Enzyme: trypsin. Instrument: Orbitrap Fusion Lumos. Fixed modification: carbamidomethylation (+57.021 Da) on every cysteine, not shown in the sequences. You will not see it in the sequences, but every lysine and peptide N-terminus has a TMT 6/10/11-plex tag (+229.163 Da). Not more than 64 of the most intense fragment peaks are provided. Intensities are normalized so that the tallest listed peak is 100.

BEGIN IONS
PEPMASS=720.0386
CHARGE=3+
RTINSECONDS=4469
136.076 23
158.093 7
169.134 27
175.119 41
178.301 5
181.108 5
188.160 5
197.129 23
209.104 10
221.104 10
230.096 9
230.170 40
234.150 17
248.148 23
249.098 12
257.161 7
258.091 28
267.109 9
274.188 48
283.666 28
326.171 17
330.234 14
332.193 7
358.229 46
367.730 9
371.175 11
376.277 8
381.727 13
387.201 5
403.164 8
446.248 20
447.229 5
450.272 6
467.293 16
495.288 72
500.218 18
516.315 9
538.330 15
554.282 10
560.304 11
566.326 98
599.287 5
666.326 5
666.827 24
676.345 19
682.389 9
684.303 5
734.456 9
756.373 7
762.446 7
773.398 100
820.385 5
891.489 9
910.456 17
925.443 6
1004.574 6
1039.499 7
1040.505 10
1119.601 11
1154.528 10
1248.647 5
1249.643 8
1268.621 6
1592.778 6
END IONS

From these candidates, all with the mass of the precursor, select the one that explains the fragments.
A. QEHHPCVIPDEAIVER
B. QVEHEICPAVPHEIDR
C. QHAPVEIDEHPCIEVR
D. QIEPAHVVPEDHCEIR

QHAPVEIDEHPCIEVR, choice C.

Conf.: 99%
Ions assigned:
175.12,y1 +R
274.19,y2 +V
516.32,y4 +IE
676.35,y5 +C
773.40,y6 +P
387.20,y6 2+
910.46,y7 +H
1039.50,y8 +E
1154.53,y9 +D
1592.78,y13
358.23,b1 +Q
495.29,b2 +H
248.15,b2 2+
566.33,b3 +A
283.67,b3 2+
332.19,b4 2+ +P
762.45,b5 +V
381.73,b5 2+
891.49,b6 +E
446.25,b6 2+
1004.57,b7 +I
1119.60,b8 +D
560.30,b8 2+
1248.65,b9 +E
158.09,y1-NH3
257.16,y2-NH3
756.37,y6-NH3
330.23,a1
467.29,a2
538.33,a3
734.46,a5
169.13,internal PV-CO
181.11,internal HA-CO
197.13,internal PV
209.10,internal HA
230.10,internal PC-CO
249.10,internal EH-H2O
258.09,internal PC
267.11,internal EH
326.17,internal PVE
371.18,internal PCI
403.16,internal CIE
500.22,internal PCIE
554.28,internal PVEID
599.29,internal PCIEV
230.17,intact tag